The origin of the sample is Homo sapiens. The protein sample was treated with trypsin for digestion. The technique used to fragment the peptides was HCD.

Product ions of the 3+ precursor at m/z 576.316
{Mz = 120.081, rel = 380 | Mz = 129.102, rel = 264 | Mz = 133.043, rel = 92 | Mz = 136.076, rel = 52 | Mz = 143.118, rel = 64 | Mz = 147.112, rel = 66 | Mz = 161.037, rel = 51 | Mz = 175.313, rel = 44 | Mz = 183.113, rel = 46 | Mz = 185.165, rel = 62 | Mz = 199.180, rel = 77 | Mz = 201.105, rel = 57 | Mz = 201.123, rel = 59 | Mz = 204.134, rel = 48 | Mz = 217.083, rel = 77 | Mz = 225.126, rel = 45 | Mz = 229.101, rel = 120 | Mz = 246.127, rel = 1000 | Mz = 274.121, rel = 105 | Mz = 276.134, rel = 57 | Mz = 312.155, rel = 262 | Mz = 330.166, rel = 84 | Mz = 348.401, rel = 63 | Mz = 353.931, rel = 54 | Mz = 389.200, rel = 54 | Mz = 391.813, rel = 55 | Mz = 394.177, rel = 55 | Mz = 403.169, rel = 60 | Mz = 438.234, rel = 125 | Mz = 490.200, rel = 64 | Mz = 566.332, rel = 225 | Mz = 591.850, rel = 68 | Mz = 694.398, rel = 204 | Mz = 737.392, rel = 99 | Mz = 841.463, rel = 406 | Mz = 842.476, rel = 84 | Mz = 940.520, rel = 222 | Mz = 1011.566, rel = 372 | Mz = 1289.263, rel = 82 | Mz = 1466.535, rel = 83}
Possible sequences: {"C[Carbamidomethyl]IESLIAVFQKYAGK": 0.90}
Formula: C79H127N19O22S | Calculated mass: 1725.9124 Da | Matched intensity: 78% | Taxon: Homo sapiens | Precursor neutral mass: 1725.926 Da
Explained peaks:
a2	246.127
y7	841.463
Imm-F	120.081
y9	1011.566
y1-H2O	129.102
int IES-H2O	312.155
y5	566.332
y8	940.520
y6	694.398
y4	438.234
b2	274.121
a1	133.043
int IES	330.166
int ES	217.083
y1	147.112
b4	490.200
b3	403.169
int SL	201.123
int FQ	276.134
Imm-Y	136.076
y2	204.134
int SL-H2O	183.113